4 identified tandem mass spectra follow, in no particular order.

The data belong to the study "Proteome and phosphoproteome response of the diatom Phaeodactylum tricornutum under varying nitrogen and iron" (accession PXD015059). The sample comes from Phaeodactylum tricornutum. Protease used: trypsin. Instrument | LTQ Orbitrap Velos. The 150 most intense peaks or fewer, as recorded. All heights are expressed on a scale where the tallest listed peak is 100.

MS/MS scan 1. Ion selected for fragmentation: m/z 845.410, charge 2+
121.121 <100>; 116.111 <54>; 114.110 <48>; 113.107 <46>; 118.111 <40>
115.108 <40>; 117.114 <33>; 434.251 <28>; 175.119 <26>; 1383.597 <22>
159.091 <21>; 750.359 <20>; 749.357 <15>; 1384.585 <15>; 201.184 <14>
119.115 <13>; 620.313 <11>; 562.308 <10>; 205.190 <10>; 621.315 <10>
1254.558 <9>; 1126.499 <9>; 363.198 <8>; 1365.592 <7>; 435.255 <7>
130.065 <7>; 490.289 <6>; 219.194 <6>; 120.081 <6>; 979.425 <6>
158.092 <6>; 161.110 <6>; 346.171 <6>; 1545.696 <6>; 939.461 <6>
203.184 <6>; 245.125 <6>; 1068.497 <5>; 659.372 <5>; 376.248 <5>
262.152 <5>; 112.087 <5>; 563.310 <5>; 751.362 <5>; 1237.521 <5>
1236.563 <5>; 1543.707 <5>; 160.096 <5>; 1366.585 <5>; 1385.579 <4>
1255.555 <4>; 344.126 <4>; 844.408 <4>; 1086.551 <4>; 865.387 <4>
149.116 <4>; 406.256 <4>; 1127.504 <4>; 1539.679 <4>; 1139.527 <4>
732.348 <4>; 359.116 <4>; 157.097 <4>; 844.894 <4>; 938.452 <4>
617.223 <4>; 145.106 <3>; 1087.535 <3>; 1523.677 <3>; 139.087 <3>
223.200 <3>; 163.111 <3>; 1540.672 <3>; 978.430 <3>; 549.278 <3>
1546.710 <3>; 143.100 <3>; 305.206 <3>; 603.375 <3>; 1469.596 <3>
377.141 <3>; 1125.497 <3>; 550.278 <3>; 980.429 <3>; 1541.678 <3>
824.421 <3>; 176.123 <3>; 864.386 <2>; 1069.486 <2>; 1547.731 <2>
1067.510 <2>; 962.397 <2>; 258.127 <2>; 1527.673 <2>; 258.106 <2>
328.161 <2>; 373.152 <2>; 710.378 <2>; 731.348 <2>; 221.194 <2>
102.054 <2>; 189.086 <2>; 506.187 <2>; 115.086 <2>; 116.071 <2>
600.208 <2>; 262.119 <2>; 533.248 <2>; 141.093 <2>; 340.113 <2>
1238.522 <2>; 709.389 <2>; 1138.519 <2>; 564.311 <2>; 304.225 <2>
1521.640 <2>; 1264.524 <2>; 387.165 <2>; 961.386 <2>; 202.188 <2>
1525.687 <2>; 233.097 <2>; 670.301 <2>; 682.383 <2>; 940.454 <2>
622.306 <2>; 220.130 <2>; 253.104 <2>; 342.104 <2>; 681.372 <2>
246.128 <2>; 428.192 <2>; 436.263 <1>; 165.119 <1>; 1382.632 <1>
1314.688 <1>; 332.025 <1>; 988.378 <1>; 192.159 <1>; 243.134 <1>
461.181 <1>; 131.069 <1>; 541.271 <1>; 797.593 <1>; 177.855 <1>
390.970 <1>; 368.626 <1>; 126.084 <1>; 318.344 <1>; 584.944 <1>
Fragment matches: y1 at 175.119; y2 at 262.152; y3 at 363.198; y4 at 549.278; y5 at 620.313; y6 at 749.357; y7 at 864.386; y8 at 978.430; y9 at 1125.497; b1 at 434.251; b2 at 562.308; b3 at 709.389; b5 at 938.452; b6 at 1067.510; b7 at 1138.519; y1-NH3 at 158.092; y2-NH3 at 245.125; y3-NH3 at 346.171; y6-H2O at 731.348; y8-NH3 at 961.386; a1 at 406.256; internal-EAW at 387.165; internal-FNDE at 506.187; imm(E) at 102.054; imm(R-NH3) at 112.087; imm(W) at 159.091; reporter at 113.107; reporter at 114.110; reporter at 115.108; reporter at 116.111; reporter at 117.114; reporter at 118.111; reporter at 119.115; reporter at 121.121; imm(W) isotope at 160.096; y1 isotope at 176.123; y2-NH3 isotope at 246.128; b1 isotope at 435.255; y4 isotope at 550.278; b2 isotope at 563.310; b2 2nd isotope at 564.311; y5 isotope at 621.315; y6-H2O isotope at 732.348; y6 isotope at 750.359; y6 2nd isotope at 751.362; y7 isotope at 865.387; b5 isotope at 939.461; y8-NH3 isotope at 962.397; y8 isotope at 979.425; y8 2nd isotope at 980.429; y9 isotope at 1126.499; y9 2nd isotope at 1127.504; b7 isotope at 1139.527
Candidates:
1. [iTRAQ8plex]-EQFNDEAWTSR isolated at M+3 [98%]

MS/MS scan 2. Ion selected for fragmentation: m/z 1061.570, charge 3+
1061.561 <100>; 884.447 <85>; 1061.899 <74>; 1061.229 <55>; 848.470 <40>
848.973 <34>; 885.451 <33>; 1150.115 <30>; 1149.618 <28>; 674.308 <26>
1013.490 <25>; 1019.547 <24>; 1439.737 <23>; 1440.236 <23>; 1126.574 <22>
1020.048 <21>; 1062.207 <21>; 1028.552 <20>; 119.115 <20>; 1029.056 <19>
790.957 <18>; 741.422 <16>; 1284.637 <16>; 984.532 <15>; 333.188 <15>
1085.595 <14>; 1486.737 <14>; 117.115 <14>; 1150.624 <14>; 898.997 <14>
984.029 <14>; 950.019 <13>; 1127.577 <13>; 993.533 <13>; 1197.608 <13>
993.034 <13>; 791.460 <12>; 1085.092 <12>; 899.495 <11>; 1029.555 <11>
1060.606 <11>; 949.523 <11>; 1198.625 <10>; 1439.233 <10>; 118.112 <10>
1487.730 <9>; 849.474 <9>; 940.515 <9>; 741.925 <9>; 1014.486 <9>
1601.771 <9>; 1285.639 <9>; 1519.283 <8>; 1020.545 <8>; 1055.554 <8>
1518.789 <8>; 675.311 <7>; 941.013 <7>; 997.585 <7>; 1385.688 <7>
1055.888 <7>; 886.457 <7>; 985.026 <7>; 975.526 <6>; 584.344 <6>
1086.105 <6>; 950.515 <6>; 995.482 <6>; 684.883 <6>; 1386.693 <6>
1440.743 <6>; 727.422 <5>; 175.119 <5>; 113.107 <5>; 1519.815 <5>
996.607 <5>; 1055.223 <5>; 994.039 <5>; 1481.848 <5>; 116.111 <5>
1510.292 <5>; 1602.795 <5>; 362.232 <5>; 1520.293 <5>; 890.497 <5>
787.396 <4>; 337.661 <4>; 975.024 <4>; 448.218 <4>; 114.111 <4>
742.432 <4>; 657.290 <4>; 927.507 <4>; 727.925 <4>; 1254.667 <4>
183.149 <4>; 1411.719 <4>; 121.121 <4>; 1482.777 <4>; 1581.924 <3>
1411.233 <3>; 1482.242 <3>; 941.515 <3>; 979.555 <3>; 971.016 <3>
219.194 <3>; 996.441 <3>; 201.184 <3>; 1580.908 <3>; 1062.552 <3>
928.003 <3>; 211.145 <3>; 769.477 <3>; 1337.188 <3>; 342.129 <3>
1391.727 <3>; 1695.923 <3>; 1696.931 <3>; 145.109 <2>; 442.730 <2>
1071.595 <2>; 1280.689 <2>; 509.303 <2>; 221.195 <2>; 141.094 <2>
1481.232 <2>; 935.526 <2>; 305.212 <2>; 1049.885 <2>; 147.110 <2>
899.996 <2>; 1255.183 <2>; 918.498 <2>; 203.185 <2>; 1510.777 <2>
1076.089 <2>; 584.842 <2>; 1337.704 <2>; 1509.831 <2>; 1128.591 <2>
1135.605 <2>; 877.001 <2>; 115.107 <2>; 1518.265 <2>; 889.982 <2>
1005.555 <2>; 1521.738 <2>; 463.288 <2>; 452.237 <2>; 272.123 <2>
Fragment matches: y1 at 175.119; y3 at 333.188; y4 at 448.218; y6 at 674.308; y6 2+ at 337.661; y7 at 787.396; y8 at 884.447; y8 2+ at 442.730; y9 at 1013.490; y10 at 1126.574; y11 at 1197.608; y12 at 1284.637; y13 at 1385.688; y14 at 1486.737; y15 at 1601.771; y25 2+ at 1337.188; b1 at 362.232; b2 at 509.303; b7 2+ at 584.344; b10 2+ at 684.883; b11 at 1481.848; b11 2+ at 741.422; b12 at 1580.908; b12 2+ at 790.957; b13 at 1695.923; b13 2+ at 848.470; b14 2+ at 898.997; b15 2+ at 949.523; b16 2+ at 993.034; b17 2+ at 1028.552; b18 2+ at 1085.092; b19 2+ at 1149.618; y6-NH3 at 657.290; y9-H2O at 995.482; b14-H2O 2+ at 889.982; b15-H2O 2+ at 940.515; b16-H2O 2+ at 984.029; b17-H2O 2+ at 1019.547; b18-H2O 2+ at 1076.089; precursor-H2O 3+ at 1055.223; precursor 3+ at 1061.229; internal-PL-CO at 183.149; internal-PL at 211.145; internal-PED at 342.129; tag ion at 305.212; reporter at 113.107; reporter at 114.111; reporter at 115.107; reporter at 116.111; reporter at 117.115; reporter at 118.112; reporter at 119.115; reporter at 121.121; b7 2+ isotope at 584.842; y6 isotope at 675.311; b11 2+ isotope at 741.925; b11 2+ 2nd isotope at 742.432; b12 2+ isotope at 791.460; b13 2+ isotope at 848.973; b13 2+ 2nd isotope at 849.474; y8 isotope at 885.451; y8 2nd isotope at 886.457; b14 2+ isotope at 899.495; b14 2+ 2nd isotope at 899.996; b15-H2O 2+ isotope at 941.013; b15-H2O 2+ 2nd isotope at 941.515; b15 2+ isotope at 950.019; b15 2+ 2nd isotope at 950.515; b16-H2O 2+ isotope at 984.532; b16-H2O 2+ 2nd isotope at 985.026; b16 2+ isotope at 993.533; b16 2+ 2nd isotope at 994.039; y9 isotope at 1014.486; b17-H2O 2+ isotope at 1020.048; b17-H2O 2+ 2nd isotope at 1020.545; b17 2+ isotope at 1029.056; b17 2+ 2nd isotope at 1029.555; precursor-H2O 3+ isotope at 1055.554; precursor-H2O 3+ 2nd isotope at 1055.888; precursor 3+ isotope at 1061.561; precursor 3+ 2nd isotope at 1061.899; b18 2+ isotope at 1085.595; b18 2+ 2nd isotope at 1086.105; y10 isotope at 1127.577; b19 2+ isotope at 1150.115; b19 2+ 2nd isotope at 1150.624; y12 isotope at 1285.639; y13 isotope at 1386.693; y14 isotope at 1487.730; b12 isotope at 1581.924; b13 isotope at 1696.931
Candidates:
1. [iTRAQ8plex]-GFLFRLESGGLVDTTSALEPLPEDASR isolated at M+1 [99%]

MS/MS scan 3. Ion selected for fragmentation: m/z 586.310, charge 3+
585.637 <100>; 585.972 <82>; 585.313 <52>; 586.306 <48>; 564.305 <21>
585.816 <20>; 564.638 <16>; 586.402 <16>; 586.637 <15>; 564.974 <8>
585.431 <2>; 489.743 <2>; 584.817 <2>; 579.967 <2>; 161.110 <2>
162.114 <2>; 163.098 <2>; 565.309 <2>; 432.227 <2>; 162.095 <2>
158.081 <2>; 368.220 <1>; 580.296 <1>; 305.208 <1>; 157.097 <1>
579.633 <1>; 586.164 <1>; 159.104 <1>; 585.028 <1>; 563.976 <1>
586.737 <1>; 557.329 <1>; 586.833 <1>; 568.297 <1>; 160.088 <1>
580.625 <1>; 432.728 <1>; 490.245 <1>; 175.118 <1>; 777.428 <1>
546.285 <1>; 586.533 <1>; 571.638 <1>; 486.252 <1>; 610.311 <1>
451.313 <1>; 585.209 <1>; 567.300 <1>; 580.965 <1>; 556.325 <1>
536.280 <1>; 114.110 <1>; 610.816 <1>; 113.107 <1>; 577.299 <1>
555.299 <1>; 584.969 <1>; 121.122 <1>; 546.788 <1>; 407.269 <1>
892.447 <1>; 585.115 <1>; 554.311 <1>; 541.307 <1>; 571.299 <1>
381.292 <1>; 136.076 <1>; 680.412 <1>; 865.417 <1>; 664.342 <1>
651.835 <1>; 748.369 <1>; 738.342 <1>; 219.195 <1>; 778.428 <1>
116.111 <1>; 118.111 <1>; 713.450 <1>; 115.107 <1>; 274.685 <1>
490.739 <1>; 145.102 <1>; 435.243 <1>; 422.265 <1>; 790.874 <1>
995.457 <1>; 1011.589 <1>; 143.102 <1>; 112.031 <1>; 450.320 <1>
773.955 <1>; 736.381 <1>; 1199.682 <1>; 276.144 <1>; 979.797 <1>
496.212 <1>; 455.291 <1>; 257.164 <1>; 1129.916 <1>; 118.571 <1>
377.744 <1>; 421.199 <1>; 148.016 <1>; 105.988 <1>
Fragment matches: y1 at 175.118; y3 at 435.243; y4 at 536.280; y5 at 664.342; y6 at 777.428; y7 at 892.447; b5 2+ at 432.227; b6 2+ at 489.743; b7 2+ at 546.285; b8 2+ at 610.311; b9-H2O 2+ at 651.835; precursor-CH4SO 3+ at 564.305; precursor-H2O 3+ at 579.633; precursor-NH3 3+ at 579.967; precursor 3+ at 585.637; reporter at 113.107; reporter at 114.110; reporter at 115.107; reporter at 116.111; reporter at 118.111; reporter at 121.122; b5 2+ isotope at 432.728; b6 2+ isotope at 490.245; b7 2+ isotope at 546.788; precursor-CH4SO 3+ isotope at 564.638; precursor-CH4SO 3+ 2nd isotope at 564.974; precursor-CH4SO 3+ 3rd isotope at 565.309; precursor-NH3 3+ isotope at 580.296; precursor-NH3 3+ 2nd isotope at 580.625; precursor-NH3 3+ 3rd isotope at 580.965; precursor 3+ isotope at 585.972; precursor 3+ 2nd isotope at 586.306; precursor 3+ 3rd isotope at 586.637; b8 2+ isotope at 610.816; y6 isotope at 778.428
Candidates:
1. [iTRAQ8plex]-RESADDLQTIM[Oxidation]R isolated at M+2 [99%]

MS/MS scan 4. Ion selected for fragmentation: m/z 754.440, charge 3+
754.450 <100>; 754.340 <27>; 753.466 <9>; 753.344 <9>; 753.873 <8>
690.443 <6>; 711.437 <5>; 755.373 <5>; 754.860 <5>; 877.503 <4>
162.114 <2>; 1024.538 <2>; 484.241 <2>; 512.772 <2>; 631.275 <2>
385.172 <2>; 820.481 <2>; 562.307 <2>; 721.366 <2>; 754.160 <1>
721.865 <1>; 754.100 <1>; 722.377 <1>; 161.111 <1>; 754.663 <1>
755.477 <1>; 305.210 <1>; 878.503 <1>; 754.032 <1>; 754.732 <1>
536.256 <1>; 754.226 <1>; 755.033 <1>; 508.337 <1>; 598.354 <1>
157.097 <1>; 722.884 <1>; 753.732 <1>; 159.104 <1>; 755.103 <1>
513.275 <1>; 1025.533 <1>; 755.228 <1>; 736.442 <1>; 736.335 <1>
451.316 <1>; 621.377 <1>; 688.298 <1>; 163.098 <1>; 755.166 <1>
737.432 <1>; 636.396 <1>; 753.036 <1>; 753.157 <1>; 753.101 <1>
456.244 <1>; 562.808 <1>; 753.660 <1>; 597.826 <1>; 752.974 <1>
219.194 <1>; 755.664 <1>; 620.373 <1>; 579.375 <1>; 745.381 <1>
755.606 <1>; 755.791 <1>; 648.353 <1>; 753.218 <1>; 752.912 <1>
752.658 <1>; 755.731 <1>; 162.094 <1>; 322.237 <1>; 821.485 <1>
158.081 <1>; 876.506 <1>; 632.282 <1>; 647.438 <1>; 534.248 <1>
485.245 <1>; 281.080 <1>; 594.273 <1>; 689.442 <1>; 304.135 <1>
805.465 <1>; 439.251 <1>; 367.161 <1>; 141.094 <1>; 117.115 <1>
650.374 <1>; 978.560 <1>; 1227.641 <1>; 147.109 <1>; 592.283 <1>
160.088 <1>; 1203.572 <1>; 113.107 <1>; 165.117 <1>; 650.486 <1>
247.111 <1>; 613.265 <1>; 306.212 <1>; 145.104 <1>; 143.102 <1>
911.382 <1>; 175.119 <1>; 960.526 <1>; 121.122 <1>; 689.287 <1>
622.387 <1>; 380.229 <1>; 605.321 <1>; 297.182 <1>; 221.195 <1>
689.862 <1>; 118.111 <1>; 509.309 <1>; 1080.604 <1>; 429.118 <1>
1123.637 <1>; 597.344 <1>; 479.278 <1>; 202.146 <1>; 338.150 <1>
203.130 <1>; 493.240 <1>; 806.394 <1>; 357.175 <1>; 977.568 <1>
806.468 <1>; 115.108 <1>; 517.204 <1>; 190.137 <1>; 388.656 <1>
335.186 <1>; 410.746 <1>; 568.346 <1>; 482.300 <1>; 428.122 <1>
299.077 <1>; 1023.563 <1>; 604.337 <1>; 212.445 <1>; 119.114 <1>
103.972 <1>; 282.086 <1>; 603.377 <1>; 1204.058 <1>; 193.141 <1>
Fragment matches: y1 at 451.316; y2 at 508.337; y3 at 579.375; y4 at 636.396; y6 at 820.481; y6 2+ at 410.746; y7 at 877.503; y7 2+ at 439.251; y8 at 1024.538; y8 2+ at 512.772; y9 2+ at 562.307; y10 2+ at 597.826; y11 2+ at 648.353; y12-H2O 2+ at 689.862; tag ion at 305.210; reporter at 113.107; reporter at 115.108; reporter at 117.115; reporter at 118.111; reporter at 119.114; reporter at 121.122; tag ion isotope at 306.212; y8 2+ isotope at 513.275; y9 2+ isotope at 562.808; y6 isotope at 821.485; y7 isotope at 878.503; y8 isotope at 1025.533
Candidates:
1. [iTRAQ8plex]-K[iTRAQ8plex]QTTAVM[Oxidation]GPSGAGK[iTRAQ8plex] [99%]